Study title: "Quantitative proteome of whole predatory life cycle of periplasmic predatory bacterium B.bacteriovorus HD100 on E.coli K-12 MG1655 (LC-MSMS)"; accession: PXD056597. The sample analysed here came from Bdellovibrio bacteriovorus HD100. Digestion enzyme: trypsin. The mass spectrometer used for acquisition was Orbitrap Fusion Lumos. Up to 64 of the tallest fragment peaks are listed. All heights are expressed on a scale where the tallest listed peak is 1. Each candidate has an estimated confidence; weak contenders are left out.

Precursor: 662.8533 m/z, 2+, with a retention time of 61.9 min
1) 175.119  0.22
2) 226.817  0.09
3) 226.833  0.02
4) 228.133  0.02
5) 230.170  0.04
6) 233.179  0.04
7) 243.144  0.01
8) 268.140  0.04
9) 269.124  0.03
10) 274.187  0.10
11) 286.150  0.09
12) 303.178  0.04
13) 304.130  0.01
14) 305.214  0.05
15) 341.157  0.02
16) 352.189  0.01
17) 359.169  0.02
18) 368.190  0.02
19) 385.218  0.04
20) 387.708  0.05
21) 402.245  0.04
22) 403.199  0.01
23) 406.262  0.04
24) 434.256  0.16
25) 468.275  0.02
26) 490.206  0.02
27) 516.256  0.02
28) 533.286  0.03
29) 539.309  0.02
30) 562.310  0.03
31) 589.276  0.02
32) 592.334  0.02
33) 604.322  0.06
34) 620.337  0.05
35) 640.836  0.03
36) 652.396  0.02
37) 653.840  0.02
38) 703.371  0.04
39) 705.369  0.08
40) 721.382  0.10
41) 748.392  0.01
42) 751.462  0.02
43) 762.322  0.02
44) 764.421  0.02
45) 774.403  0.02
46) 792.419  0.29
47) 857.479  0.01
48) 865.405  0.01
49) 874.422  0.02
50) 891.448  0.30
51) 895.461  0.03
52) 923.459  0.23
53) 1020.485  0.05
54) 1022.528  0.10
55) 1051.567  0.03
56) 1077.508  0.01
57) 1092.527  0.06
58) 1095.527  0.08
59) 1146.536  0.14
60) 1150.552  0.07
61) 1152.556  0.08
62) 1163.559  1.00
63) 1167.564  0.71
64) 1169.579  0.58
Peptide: [TMTpro]-EWTAMVQR
P(correct): 0.99
Mass error: -0.7 ppm; Share of listed intensity explained: 38%; From protein: Peptidase M48 domain-containing protein (Bd2068, Q6MLE4); Location: 64-71; Neutral mass: 1323.692 Da; Order taken from the database: none
Labelled peaks:
| m/z | ion |
|---|---|
| 175.12 | y1 |
| 303.18 | y2 |
| 402.25 | y3 |
| 533.29 | y4 |
| 604.32 | y5 |
| 705.37 | y6 |
| 891.45 | y7 |
| 434.26 | b1 |
| 620.34 | b2 |
| 721.38 | b3 |
| 792.42 | b4 |
| 923.46 | b5 |
| 1022.53 | b6 |
| 286.15 | y2-NH3 |
| 385.22 | y3-NH3 |
| 516.26 | y4-NH3 |
| 874.42 | y7-NH3 |
| 703.37 | b3-H2O |
| 774.40 | b4-H2O |
| 406.26 | a1 |
| 764.42 | a4 |
| 895.46 | a5 |
| 304.13 | int(TAM) |
| 341.16 | int(WTA-H2O) |
| 359.17 | int(WTA) |
| 403.20 | int(TAMV) |
| 305.21 | whole tag |
Likely also present: [TMTpro]-YAIVANDVR (2+, m/z 662.88): y2 274.19, b3 652.40, b4 751.46, y8 857.48, b7 1051.57